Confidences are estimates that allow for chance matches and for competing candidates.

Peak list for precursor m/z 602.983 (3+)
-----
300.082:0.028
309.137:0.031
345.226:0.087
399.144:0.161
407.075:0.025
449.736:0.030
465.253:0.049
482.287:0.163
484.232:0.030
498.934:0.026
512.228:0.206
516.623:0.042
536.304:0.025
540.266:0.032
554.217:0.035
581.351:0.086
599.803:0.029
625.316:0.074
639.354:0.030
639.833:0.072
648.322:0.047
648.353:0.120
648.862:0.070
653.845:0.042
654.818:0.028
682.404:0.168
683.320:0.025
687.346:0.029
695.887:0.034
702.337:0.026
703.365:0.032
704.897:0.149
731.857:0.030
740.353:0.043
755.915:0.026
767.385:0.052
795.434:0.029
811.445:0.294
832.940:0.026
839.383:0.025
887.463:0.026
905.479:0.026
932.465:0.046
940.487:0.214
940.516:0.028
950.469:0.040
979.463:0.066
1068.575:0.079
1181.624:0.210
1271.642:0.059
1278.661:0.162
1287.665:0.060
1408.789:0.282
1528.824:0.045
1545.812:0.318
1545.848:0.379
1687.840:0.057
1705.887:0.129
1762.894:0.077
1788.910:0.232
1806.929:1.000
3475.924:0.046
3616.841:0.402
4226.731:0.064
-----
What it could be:
#1 TC[Carbamidomethyl]HLINKEETVHAVR: high, 99%
Elemental formula: C76H127N25O24S; Theoretical neutral mass: 1805.9207 Da; Explained intensity: 64%; Cleavages seen: 13 of 14; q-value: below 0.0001; Order not fixed by the main ion series: V14-R15
Ion assignments: 345.226 -> y3, 399.144 -> b3, 465.253 -> y4-NH3, 482.287 -> y4, 484.232 -> a4, 512.228 -> b4, 581.351 -> y5, 625.316 -> b5, 639.354 -> y11-H2O++, 639.833 -> y11-NH3++, 648.353 -> y11++, 654.818 -> b11-NH3++, 682.404 -> y6, 695.887 -> y12-H2O++, 704.897 -> y12++, 731.857 -> b12++, 767.385 -> b13++, 811.445 -> y7, 940.487 -> y8, 979.463 -> b8-NH3, 1068.575 -> y9, 1278.661 -> y11-NH3, 1408.789 -> y12, 1528.824 -> y13-NH3, 1545.848 -> y13, 1687.840 -> y14-H2O, 1705.887 -> y14, 1806.929 -> precursor

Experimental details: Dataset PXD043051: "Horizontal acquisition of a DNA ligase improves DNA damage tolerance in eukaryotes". Taxonomy: Adineta vaga. Experimental condition: material: whole animal soluble protein extract. Proteolysis: trypsin. Acquisition was done on timsTOF Pro.